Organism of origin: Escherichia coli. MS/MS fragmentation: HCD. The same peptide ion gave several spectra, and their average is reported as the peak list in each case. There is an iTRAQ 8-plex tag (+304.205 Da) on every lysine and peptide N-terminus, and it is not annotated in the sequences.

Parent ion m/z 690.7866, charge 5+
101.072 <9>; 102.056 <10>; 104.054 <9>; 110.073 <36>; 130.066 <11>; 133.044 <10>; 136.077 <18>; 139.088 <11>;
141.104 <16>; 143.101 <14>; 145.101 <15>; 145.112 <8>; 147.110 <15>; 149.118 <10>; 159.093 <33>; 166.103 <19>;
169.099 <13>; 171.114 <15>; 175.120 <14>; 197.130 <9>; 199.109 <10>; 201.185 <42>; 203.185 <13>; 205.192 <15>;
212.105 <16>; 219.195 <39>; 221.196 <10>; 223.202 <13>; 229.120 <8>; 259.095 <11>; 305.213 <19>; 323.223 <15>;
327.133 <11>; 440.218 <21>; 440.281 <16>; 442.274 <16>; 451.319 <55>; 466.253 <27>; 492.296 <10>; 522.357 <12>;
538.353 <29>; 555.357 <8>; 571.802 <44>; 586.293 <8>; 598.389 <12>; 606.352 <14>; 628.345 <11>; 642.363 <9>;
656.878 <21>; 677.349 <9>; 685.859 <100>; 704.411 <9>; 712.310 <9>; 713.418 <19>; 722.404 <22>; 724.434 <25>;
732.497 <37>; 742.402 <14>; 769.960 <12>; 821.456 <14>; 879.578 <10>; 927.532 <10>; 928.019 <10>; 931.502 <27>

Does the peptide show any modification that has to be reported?
None to report.

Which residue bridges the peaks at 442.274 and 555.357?
Difference 113.083, in line with leucine or isoleucine (L/I) (residue mass 113.084).

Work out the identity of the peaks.
451.319 is y1 +K, 522.357 is y2 +A, 732.497 is y4 +PL, 722.404 is y10(2+), 821.456 is y12(2+) +PT, 927.532 is y14(2+) +VI, 442.274 is b1 +H, 555.357 is b2 +L, 931.502 is b5 +FND, 466.253 is b5(2+), 571.802 is b7(2+) +PN, 628.345 is b8(2+) +I, 685.859 is b9(2+) +D, 742.402 is b10(2+) +L, 677.349 is b9-NH3(2+), 171.114 is int PT-CO, 199.109 is int PT, 212.105 is int PN, 229.120 is int ID, 327.133 is int NDP, 440.218 is int DPNI, 712.310 is int PNDTHF, 110.073 is H immonium, 305.213 is intact tag, 928.019 is y14(2+) 13C

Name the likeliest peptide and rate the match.
HLFNDPNIDLIVIPTPNDTHFPLAK (confidence 99%)

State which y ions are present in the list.
y1, y2, y4, y10, y12 and y14.

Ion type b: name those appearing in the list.
b1, b2, b5, b7, b8, b9 and b10.

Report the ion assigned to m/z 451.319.
The peak at m/z 451.319 is the ion y1, which here means the last residue (K), charge 1+.

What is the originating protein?
Uncharacterized oxidoreductase YdgJ (ydgJ, P77376), residues 58 to 82.